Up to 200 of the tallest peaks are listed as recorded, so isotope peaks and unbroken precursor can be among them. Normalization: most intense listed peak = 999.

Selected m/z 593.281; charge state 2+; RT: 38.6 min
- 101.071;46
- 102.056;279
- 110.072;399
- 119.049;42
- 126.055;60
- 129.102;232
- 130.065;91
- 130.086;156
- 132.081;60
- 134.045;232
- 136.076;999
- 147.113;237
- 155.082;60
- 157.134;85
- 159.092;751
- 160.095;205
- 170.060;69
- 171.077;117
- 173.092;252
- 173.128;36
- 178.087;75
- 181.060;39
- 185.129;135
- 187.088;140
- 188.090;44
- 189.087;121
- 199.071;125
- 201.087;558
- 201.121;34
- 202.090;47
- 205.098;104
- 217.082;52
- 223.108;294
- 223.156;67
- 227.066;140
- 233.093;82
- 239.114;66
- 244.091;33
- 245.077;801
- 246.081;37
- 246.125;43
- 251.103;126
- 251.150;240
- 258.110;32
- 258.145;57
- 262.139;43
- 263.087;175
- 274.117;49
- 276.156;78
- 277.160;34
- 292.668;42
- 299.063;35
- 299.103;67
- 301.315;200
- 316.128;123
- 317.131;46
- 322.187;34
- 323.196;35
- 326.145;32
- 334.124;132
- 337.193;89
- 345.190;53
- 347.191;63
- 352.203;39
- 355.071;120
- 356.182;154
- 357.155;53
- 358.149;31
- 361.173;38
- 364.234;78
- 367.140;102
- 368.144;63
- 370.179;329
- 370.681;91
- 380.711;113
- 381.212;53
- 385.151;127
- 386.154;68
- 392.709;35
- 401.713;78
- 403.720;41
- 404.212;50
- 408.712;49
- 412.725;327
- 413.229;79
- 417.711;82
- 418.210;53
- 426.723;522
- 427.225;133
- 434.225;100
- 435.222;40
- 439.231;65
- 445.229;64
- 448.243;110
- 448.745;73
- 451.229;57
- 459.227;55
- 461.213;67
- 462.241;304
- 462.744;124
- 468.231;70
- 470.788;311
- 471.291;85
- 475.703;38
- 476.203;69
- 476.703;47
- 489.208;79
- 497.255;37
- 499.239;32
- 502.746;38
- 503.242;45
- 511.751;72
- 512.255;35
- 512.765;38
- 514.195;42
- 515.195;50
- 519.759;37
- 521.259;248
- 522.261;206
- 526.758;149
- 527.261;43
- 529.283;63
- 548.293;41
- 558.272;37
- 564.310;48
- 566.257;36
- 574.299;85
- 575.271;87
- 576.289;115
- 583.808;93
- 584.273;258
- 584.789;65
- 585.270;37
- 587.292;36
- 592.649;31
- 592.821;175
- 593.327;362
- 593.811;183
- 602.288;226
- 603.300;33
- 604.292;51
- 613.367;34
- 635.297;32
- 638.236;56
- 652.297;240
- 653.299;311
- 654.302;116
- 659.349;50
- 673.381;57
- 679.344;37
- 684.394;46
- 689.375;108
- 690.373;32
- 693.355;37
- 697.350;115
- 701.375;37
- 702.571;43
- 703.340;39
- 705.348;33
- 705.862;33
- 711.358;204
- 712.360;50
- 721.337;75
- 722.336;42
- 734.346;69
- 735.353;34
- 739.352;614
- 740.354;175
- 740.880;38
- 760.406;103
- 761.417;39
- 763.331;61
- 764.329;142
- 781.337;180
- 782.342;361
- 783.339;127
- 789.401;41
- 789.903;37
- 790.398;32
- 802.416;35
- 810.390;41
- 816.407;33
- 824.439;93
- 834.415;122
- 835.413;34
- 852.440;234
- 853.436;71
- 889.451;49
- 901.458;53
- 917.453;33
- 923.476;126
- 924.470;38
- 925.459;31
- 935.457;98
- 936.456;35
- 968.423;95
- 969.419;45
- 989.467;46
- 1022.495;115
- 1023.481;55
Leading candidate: YSTHLHLAED
Reliability: 99%
Lower-ranked matches: n/a
Formula: C52H76N14O18
Monoisotopic mass: 1184.5462 Da
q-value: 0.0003
Protein: Syntaxin-binding protein 1 (Stxbp1, O08599)
Measured neutral mass: 1184.547 Da
Cleavage: one end was not made by the enzyme
Assigned peaks:
136.076 → Imm-Y
245.077 → y2-H2O
739.352 → b6
201.087 → internal-AE
426.723 → b7^2
110.072 → Imm-H
370.179 → b6^2
462.241 → b8^2
223.108 → a2
102.056 → Imm-E
584.273 → y5
173.092 → internal-AE-CO
251.150 → internal-HL
852.440 → b7
134.045 → y1
602.288 → b5
711.358 → a6
263.087 → y2
740.354 → b6 isotope
526.758 → b9^2
185.129 → internal-LA
427.225 → b7^2 isotope
334.124 → y3
251.103 → b2
923.476 → b8
462.744 → b8^2 isotope
834.415 → y7
189.087 → internal-ST
171.077 → internal-ST-H2O
1022.495 → y9
697.350 → y6
935.457 → y8
824.439 → a7
370.681 → b6^2 isotope
157.134 → internal-LA-CO
574.299 → a5
233.093 → b2-H2O
417.711 → y7^2
489.208 → b4
364.234 → internal-LHL
721.337 → b6-H2O
511.751 → y9^2
853.436 → b7 isotope
468.231 → y8^2
461.213 → a4
223.156 → internal-HL-CO
239.114 → internal-TH
439.231 → internal-STHL
451.229 → internal-HLAE
459.227 → y8-H2O^2
418.210 → y7^2 isotope
712.360 → a6 isotope
202.090 → internal-AE isotope
527.261 → b9^2 isotope
722.336 → b6-H2O isotope
502.746 → y9-H2O^2
361.173 → b6-H2O^2
246.081 → y2-H2O isotope
679.344 → y6-H2O
566.257 → y5-H2O
512.255 → y9^2 isotope
936.456 → y8 isotope
835.413 → y7 isotope
322.187 → internal-HLA
816.407 → y7-H2O
917.453 → y8-H2O
326.145 → internal-STH

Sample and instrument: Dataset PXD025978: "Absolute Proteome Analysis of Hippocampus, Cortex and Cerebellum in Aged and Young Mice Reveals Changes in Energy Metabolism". The analysed material came from Mus musculus. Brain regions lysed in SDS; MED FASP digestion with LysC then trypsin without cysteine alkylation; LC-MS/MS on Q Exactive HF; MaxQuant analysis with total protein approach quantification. The sample: strain: C57BL/10J; extract: SDS lysate, MED FASP LysC and trypsin digest. Digestion was done with trypsin. Fragment spectra were generated by HCD and measured on Q Exactive HF.